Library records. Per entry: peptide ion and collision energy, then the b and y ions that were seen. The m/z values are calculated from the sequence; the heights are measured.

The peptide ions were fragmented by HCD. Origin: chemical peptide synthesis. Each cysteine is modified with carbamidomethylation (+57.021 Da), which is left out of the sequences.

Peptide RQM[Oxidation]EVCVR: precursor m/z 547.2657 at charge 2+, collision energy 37
175.119 -- 1000 y1
274.187 -- 94 y2
434.218 -- 182 y3
533.286 -- 320 y4
660.313 -- 162 b5
662.329 -- 272 y5
820.344 -- 86 b6

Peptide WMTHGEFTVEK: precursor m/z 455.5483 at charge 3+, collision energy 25
147.113 -- 231 y1
188.116 -- 6 y3^2
238.639 -- 6 y4^2
276.155 -- 123 y2
278.620 -- 8 b4^2
312.174 -- 22 y5^2
318.127 -- 13 b2
371.652 -- 12 b6^2
375.224 -- 88 y3
473.735 -- 493 y8^2
476.271 -- 133 y4
524.259 -- 371 y9^2
589.779 -- 1000 y10^2
609.766 -- 67 b10^2
623.340 -- 160 y5
742.298 -- 10 b6
752.383 -- 50 y6
809.404 -- 307 y7
946.463 -- 56 y8
1047.510 -- 11 y9

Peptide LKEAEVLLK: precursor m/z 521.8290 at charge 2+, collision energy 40
147.113 -- 1000 y1
242.186 -- 352 b2
260.197 -- 458 y2
371.229 -- 173 b3
373.281 -- 380 y3
465.287 -- 318 y8^2
472.349 -- 186 y4
571.309 -- 72 b5
601.392 -- 74 y5
670.377 -- 232 b6
672.429 -- 321 y6
783.461 -- 191 b7
801.472 -- 745 y7
929.567 -- 136 y8

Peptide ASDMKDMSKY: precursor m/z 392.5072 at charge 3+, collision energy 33
159.076 -- 358 b2
182.081 -- 1000 y1
199.108 -- 271 y3^2
274.103 -- 91 b3
310.176 -- 507 y2
386.189 -- 281 y6^2
397.208 -- 337 y3
451.709 -- 444 y7^2
509.223 -- 167 y8^2
528.249 -- 308 y4
552.739 -- 213 y9^2
643.276 -- 634 y5
771.371 -- 631 y6
902.411 -- 124 y7

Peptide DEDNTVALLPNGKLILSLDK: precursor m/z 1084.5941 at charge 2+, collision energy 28
147.113 -- 41 y1
245.077 -- 24 b2
262.140 -- 71 y2
360.104 -- 24 b3
375.224 -- 59 y3
462.256 -- 161 y4
474.147 -- 55 b4
575.194 -- 189 b5
575.340 -- 120 y5
599.364 -- 32 y11^2
655.906 -- 14 y12^2
674.263 -- 106 b6
688.424 -- 49 y6
712.448 -- 17 y13^2
745.300 -- 158 b7
747.966 -- 97 y14^2
797.501 -- 67 y15^2
801.508 -- 39 y7
848.024 -- 39 y16^2
858.384 -- 206 b8
905.046 -- 105 y17^2
962.559 -- 60 y18^2
971.468 -- 144 b9
986.624 -- 30 y9
1011.541 -- 32 b19^2
1027.081 -- 61 y19^2
1100.667 -- 25 y10
1197.720 -- 1000 y11
1310.804 -- 282 y12
1423.888 -- 94 y13
1494.925 -- 96 y14

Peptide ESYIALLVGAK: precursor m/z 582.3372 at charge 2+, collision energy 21
147.113 -- 28 y1
217.082 -- 70 b2
218.150 -- 16 y2
275.171 -- 178 y3
374.240 -- 146 y4
380.145 -- 154 b3
392.768 -- 33 y8^2
474.300 -- 132 y9^2
487.324 -- 305 y5
493.229 -- 70 b4
564.266 -- 40 b5
600.408 -- 365 y6
671.445 -- 1000 y7
677.350 -- 24 b6
784.529 -- 264 y8
790.435 -- 24 b7
889.503 -- 20 b8
947.592 -- 165 y9
1034.625 -- 14 y10

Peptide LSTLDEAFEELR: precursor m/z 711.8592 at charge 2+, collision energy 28
175.119 -- 210 y1
201.123 -- 376 b2
288.203 -- 143 y2
302.171 -- 163 b3
417.246 -- 94 y3
546.288 -- 215 y4
611.801 -- 112 y10^2
659.325 -- 111 b6
693.357 -- 579 y5
764.394 -- 453 y6
893.436 -- 343 y7
1008.463 -- 1000 y8
1121.547 -- 310 y9
1222.595 -- 232 y10
1309.627 -- 168 y11

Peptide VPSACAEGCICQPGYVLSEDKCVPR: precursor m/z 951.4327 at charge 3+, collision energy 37
175.119 -- 210 y1
197.128 -- 155 b2
272.172 -- 542 y2
284.160 -- 124 b3
355.198 -- 66 b4
371.240 -- 154 y3
495.737 -- 94 y8^2
515.228 -- 98 b5
531.271 -- 188 y4
586.265 -- 200 b6
659.366 -- 1000 y5
715.308 -- 280 b7
760.382 -- 101 y13^2
772.329 -- 181 b8
774.393 -- 358 y6
903.435 -- 192 y7
904.427 -- 148 y15^2
932.360 -- 318 b9
990.467 -- 733 y8
1045.444 -- 233 b10
1103.551 -- 722 y9
1202.620 -- 387 y10
1365.683 -- 135 y11
1422.705 -- 217 y12
1519.757 -- 689 y13

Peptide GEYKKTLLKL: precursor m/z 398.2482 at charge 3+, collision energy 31
132.102 -- 448 y1
187.071 -- 598 b2
187.144 -- 256 y3^2
260.197 -- 1000 y2
350.135 -- 64 b3
373.281 -- 411 y3
422.305 -- 91 y7^2
486.365 -- 172 y4
503.837 -- 213 y8^2
587.413 -- 173 y5
606.325 -- 90 b5
707.372 -- 52 b6
715.508 -- 306 y6
820.456 -- 74 b7
843.603 -- 94 y7
933.540 -- 65 b8